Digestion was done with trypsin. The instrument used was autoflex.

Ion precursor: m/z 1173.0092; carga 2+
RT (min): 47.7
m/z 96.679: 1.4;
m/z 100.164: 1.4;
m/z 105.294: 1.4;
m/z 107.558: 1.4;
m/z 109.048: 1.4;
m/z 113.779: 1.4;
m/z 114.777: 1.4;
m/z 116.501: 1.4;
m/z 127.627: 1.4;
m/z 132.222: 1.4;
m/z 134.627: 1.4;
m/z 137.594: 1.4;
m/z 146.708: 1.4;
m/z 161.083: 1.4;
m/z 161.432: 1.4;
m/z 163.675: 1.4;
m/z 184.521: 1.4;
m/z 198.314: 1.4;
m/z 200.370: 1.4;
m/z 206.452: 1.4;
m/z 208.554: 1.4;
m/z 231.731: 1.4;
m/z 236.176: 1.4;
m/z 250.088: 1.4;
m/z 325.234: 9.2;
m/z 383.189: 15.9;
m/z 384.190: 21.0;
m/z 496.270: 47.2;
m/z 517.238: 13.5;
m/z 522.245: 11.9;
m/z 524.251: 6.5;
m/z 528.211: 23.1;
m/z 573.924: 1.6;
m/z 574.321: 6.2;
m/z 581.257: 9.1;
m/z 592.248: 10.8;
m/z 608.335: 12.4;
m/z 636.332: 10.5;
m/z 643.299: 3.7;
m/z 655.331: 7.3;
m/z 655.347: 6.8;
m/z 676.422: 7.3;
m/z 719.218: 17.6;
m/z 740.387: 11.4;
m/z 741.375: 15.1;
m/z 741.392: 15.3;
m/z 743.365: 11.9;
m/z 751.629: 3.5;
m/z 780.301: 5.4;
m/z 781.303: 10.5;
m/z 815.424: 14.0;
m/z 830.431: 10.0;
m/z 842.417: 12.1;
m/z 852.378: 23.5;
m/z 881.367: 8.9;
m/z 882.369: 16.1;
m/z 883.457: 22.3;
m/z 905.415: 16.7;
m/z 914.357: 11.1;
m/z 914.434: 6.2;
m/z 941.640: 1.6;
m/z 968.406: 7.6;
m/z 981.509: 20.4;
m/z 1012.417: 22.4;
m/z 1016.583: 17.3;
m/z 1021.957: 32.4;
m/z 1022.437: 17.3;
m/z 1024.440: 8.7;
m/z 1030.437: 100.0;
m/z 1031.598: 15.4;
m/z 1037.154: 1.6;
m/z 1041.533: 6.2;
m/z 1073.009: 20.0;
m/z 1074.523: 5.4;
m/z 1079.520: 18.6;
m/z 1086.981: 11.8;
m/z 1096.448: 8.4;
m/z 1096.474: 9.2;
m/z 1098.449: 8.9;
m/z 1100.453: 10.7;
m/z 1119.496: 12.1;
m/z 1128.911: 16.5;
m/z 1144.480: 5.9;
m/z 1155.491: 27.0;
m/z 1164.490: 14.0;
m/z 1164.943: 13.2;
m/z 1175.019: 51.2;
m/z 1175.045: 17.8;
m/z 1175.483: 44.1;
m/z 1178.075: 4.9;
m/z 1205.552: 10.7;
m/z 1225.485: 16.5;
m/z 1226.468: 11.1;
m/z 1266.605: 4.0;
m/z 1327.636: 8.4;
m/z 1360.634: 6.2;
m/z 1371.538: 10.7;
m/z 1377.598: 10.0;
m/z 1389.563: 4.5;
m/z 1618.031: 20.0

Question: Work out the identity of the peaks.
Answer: y4 592.248, y6 +GM 780.301, y7 +T 881.367, y8 +S 968.406, y9 +Q 1096.448, y10 +E 1225.485, y18++ 1030.437, y19++ +L 1086.981, b4 383.189, b5 +L 496.270, b8 +SAS 741.375, b9 +T 842.417, b13 1377.598, y11-NH3 1371.538, b7-H2O 636.332, precursor-NH3++ 1164.490

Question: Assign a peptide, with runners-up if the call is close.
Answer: DGLPLSASTDYEQSTGMQEC[+57.0215]R
Assignment confidence: 0.99